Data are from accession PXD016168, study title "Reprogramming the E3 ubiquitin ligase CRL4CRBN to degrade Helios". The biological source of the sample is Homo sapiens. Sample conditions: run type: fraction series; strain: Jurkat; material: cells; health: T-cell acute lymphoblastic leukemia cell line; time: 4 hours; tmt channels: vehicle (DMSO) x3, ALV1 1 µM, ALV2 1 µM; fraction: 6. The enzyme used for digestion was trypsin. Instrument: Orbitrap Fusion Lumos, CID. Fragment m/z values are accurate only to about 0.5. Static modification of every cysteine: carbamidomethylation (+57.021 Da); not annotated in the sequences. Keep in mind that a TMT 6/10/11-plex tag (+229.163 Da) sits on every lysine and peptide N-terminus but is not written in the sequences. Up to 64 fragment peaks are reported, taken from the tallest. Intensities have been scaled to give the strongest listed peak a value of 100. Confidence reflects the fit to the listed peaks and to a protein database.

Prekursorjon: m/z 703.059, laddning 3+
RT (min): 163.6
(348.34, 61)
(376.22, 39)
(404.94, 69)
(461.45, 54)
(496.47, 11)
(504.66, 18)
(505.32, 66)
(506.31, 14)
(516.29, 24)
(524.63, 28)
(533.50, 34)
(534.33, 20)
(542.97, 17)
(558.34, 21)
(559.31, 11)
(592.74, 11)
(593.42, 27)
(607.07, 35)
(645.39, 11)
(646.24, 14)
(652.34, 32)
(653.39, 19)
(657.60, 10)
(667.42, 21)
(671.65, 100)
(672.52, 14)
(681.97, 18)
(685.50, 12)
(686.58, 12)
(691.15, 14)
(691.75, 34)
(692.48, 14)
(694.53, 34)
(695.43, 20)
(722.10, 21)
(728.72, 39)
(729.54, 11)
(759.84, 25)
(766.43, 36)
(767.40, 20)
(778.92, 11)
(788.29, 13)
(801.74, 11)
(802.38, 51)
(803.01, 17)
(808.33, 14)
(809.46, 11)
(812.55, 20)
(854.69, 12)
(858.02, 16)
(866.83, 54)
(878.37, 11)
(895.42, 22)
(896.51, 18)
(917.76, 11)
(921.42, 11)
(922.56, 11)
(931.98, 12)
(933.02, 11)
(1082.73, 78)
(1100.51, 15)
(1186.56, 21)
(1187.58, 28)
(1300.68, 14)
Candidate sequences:
#1 TLNHLISGFENFEK | 0.99
Modifications: only the fixed ones
Formula: C91[13C]8H153N21[15N]2O27
Monoisotopic mass: 2106.1515 Da
Matched intensity: 52%
Ion assignments: 671.65 is b10++; 404.94 is b5++; 505.32 is y2+; 348.34 is b4++; 461.45 is b6++; 866.83 is b13++; 802.38 is b12++; 728.72 is b11++; 376.22 is y1+; 766.43 is y4+; 607.07 is b9++; 533.50 is b8++; 652.34 is y3+; 895.42 is y5+; 1186.56 is y8+; 558.34 is b3+; 767.40 is y4+ 13C; 504.66 is b7++; 506.31 is y2+ 13C; 808.33 is b5+; 878.37 is y5-NH3+; 921.42 is b6+